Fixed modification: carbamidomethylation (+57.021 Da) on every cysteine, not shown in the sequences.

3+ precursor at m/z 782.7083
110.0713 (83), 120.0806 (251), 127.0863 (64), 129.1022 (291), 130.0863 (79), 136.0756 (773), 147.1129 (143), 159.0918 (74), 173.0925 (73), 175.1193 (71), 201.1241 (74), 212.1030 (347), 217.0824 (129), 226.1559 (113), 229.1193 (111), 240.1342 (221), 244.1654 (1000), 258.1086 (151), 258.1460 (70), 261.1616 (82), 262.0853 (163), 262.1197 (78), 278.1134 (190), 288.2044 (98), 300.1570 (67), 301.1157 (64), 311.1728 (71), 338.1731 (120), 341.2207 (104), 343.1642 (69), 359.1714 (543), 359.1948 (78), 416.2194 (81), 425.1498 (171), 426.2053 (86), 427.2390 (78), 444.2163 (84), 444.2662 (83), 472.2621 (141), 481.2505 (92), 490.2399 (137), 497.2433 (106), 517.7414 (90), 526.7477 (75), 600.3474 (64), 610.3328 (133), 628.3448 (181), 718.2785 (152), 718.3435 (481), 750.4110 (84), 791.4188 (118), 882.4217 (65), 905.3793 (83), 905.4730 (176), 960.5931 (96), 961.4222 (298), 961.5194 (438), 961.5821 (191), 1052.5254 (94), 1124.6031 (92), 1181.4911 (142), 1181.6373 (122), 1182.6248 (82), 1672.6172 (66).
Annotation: y1 at 147.1129; y2 at 244.1654; y3 at 359.1948; y4 at 490.2399; y8^2 at 481.2505; b2 at 258.1460; b4 at 444.2163; b6 at 628.3448; b9^2 at 526.7477; y1-H2O at 129.1022; y1-NH3 at 130.0863; y2-H2O at 226.1559; b2-H2O at 240.1342; b3-H2O at 311.1728; b4-H2O at 426.2053; b5-H2O at 497.2433; b6-H2O at 610.3328; b9-H2O^2 at 517.7414; a4 at 416.2194; internal-ADA at 258.1086; internal-DAI at 300.1570; internal-YNM[Oxidation] at 425.1498; internal-PNFI at 472.2621; immonium F at 120.0806; immonium Y at 136.0756
Rank 1: EKADAIYNM[Oxidation]IGYPNFIMDPK 90%
Chemical formula: C106H160N24O32S2
Order not shown by the fragments: E1-K2, A3-D4, A5-I6, Y7-M9, I10-Y12, P13-I16

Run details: In terms of species, the sample is from Homo sapiens. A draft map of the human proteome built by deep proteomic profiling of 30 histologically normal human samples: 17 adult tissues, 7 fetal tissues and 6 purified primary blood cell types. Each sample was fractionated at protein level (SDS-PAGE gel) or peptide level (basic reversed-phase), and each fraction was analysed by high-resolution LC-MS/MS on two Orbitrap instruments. Conditions of this sample: clinical group: histologically normal; time: adult; material: adrenal gland; extract: SDS-PAGE gel protein fractionation; method: gel fractionation, LTQ Orbitrap Elite; fraction: 07. Protease used: trypsin. Method used for fragmentation: HCD.